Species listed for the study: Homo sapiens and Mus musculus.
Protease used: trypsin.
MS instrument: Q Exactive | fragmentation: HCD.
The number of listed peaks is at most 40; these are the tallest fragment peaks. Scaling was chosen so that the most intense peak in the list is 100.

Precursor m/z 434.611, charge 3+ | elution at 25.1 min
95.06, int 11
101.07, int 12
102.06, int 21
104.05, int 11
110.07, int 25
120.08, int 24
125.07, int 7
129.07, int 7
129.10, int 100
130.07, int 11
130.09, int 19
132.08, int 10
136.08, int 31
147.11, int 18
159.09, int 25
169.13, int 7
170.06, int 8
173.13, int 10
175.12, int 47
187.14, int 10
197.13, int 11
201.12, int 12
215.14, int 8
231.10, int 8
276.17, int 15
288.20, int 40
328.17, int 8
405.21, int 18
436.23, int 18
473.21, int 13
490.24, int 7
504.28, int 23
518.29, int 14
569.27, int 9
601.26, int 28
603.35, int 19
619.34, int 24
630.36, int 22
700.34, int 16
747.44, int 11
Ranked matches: {"KTVLIKTIETR": 0.99}
Modified residues: none | Formula: C58H108N16O17 | Monoisotopic mass: 1300.8078 Da | Share of listed intensity explained: 20% | From protein: Peripherin (PRPH, P41219) | Position in protein: 436-446 | Organism: Homo sapiens | Residues the ladder does not order: K1-I5
Identified fragments: immonium E at 102.06; y1 at 175.12; y2 at 276.17; y3 at 405.21; y4 at 518.29; y5 at 619.34; y6 at 747.44
Apparently also in the isolation window: SRNDQVVTDLR, charge 3, m/z 434.90; its peaks: y2 at 288.20; b4 at 473.21; y4 at 504.28; y5 at 603.35; b6 at 700.34